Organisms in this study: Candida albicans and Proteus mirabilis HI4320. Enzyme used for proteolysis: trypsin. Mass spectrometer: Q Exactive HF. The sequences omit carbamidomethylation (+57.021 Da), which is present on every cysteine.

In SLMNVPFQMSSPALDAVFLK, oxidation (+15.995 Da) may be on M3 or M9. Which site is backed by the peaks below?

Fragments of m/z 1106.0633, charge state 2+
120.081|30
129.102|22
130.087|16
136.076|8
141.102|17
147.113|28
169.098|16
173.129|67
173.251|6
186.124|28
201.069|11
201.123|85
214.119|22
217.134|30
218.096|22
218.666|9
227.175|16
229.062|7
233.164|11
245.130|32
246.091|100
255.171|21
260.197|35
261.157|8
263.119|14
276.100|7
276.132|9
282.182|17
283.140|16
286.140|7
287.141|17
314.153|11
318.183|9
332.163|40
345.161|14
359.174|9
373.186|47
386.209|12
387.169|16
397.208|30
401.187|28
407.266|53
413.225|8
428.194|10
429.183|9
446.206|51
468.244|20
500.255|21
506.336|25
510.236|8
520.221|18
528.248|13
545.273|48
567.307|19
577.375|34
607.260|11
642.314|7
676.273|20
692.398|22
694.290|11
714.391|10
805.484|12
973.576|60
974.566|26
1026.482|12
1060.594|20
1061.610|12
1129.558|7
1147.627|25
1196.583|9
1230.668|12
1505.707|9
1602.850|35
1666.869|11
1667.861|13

With the modification on M9 there is a fit to b3 at 332.163, b4 at 446.206 and b5 at 545.273; with it on M3 there is not. The residue carrying it is M9: SLMNVPFQM(+15.99)SSPALDAVFLK.

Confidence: almost certain, 99%
Ions assigned:
mz,ion
147.113,y1
260.197,y2
407.266,y3
506.336,y4
577.375,y5
692.398,y6
805.484,y7
973.576,y9
1060.594,y10
1147.627,y11
1666.869,y15
201.123,b2
332.163,b3
446.206,b4
545.273,b5
129.102,y1-H2O
130.087,y1-NH3
1230.668,y12-CH4SO
1602.850,y15-CH4SO
314.153,b3-H2O
428.194,b4-H2O
429.183,b4-NH3
528.248,b5-NH3
173.129,a2
141.102,int. PA-CO
169.098,int. PA
186.124,int. NV-CO
214.119,int. NV
218.096,int. MN-CO
245.130,int. LM
246.091,int. MN
276.100,int. QM(+15.99)
276.132,int. FQ
282.182,int. PAL
286.140,int. DAV
318.183,int. AVF
345.161,int. MNV
359.174,int. LMN
373.186,int. PFQ
397.208,int. PALD
468.244,int. PALDA
520.221,int. PFQM(+15.99)
694.290,int. PFQM(+15.99)SS
120.081,Imm-F
1667.861,y15 13C